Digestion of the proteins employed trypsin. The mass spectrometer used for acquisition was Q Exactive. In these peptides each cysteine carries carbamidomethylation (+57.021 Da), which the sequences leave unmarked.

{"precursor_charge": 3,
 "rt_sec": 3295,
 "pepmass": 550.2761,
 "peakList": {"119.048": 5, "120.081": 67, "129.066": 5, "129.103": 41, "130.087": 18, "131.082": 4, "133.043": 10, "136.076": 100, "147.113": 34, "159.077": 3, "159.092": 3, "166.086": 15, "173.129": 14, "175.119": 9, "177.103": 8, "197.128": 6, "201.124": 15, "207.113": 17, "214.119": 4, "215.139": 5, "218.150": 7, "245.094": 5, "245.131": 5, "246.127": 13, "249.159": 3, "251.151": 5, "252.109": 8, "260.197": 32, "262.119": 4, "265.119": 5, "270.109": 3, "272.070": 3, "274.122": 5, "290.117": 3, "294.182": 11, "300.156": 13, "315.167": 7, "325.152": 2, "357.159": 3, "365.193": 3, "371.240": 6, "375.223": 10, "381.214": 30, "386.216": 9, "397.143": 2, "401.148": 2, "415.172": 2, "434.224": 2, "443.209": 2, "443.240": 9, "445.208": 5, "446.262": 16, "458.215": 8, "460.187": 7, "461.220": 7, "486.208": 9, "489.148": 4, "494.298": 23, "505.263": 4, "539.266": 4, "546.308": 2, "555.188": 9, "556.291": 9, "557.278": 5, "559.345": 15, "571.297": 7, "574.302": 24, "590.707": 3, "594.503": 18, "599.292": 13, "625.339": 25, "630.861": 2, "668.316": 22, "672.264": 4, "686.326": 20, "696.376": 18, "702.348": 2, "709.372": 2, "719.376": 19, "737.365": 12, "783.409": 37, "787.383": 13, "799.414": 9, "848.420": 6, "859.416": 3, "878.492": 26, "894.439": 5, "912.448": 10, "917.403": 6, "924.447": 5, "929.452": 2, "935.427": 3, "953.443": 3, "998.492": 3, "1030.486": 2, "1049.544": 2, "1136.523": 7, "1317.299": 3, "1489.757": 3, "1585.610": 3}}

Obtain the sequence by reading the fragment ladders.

Precursor m/z 550.2761, charge 3+, neutral mass 1647.806 Da.

Starting from water plus a proton (19.018), the y series reads from the C-terminus:
y1 147.113: +128.095 = K
y2 294.182: +147.069 = F
y3 381.214: +87.032 = S
y4 494.298: +113.084 = L/I
y5 625.339: +131.041 = M
y6 696.376: +71.037 = A
y7 783.409: +87.033 = S
y8 912.448: +129.039 = E
Beyond the last y ion, up to the whole peptide (MH+): 736.37 = a gap (residues unknown)

Series: b; read from: N-terminus; start: a proton (1.007):
b ion 461.220: +460.213 = a gap (residues unknown)
b ion 574.302: +113.082 = L/I
b ion 737.365: +163.063 = Y
b ion 953.443: +216.078 = tentatively D + T, or E + S, order unknown

These steps get as far as <gap 460.213>LYESAMLSFK, leaving the gaps open. I and L are not distinguished.

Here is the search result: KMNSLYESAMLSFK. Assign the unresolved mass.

460.213: KMNS, 460.210 by calculation
The whole peptide comes to 1647.800 Da, against 1647.806 measured.

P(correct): 0.99
Peak identities: 120.081: immonium F, 129.103: y1-H2O, 130.087: y1-NH3, 131.082: int(SA-CO), 136.076: immonium Y, 147.113: y1, 159.077: int(SA), 173.129: int(SL-CO), 201.124: int(SL), 245.131: int(ML), 290.117: int(SAM), 294.182: y2, 315.167: int(NSL), 357.159: b3-NH3, 381.214: y3, 443.209: b4-H2O, 461.220: b4, 494.298: y4, 546.308: a5, 556.291: b5-H2O, 557.278: b5-NH3, 574.302: b5, 625.339: y5, 696.376: y6, 709.372: a6, 737.365: b6, 783.409: y7, 894.439: y8-H2O, 912.448: y8, 935.427: b8-H2O, 953.443: b8
Probably mixed in: AYNHLSLECLADLK (3+), giving 260.197: y2, 375.223: y3, 446.262: y4, 486.208: b4, 559.345: y5, 599.292: b5, 686.326: b6, 719.376: y6, 799.414: b7, 848.420: y7